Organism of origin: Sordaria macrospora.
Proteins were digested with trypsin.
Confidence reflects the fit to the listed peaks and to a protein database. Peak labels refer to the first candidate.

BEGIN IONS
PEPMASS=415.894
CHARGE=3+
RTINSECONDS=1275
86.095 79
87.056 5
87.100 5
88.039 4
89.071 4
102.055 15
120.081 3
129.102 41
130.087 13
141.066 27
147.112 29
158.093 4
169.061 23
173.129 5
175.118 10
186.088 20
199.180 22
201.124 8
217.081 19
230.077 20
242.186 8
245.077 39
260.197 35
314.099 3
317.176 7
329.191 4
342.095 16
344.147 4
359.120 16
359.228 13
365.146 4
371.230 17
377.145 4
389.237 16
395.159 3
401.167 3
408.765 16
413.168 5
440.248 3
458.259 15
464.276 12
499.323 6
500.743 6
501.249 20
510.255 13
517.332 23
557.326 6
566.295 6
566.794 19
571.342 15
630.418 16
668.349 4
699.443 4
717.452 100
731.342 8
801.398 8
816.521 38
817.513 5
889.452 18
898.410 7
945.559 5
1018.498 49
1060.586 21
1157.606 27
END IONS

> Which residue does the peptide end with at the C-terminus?
Lysine, symbol K.

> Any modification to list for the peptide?
None to report.

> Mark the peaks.
m/z 86.095: immonium L/I
m/z 87.056: immonium N
m/z 88.039: immonium D
m/z 102.055: immonium E
m/z 129.102: y(1)-18
m/z 130.087: y(1)-17
m/z 147.112: y(1)
m/z 158.093: a(2)
m/z 169.061: b(2)-17
m/z 173.129: internal-SI-28
m/z 186.088: b(2)
m/z 201.124: internal-SI
m/z 217.081: internal-DE-28
m/z 230.077: internal-ND
m/z 242.186: y(2)-18
m/z 245.077: internal-DE
m/z 260.197: y(2)
m/z 344.147: internal-DEV
m/z 359.120: internal-NDE
m/z 359.228: y(6)^2
m/z 371.230: y(3)-18
m/z 389.237: y(3)
m/z 408.765: y(7)^2
m/z 458.259: internal-SIKE
m/z 464.276: y(8)-18^2
m/z 499.323: y(4)-18
m/z 517.332: y(4)
m/z 630.418: y(5)
m/z 699.443: y(6)-18
m/z 717.452: y(6)
m/z 816.521: y(7)
m/z 945.559: y(8)
m/z 1060.586: y(9)
m/z 1157.606: y(10)-17

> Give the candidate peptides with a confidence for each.
- ANDEVSIKELK (firm)

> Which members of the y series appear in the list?
y1, y2, y3, y4, y5, y6, y7, y8 and y9.

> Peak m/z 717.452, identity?
Identity of m/z 717.452: y(6) - the last 6 residues (SIKELK), charge 1+.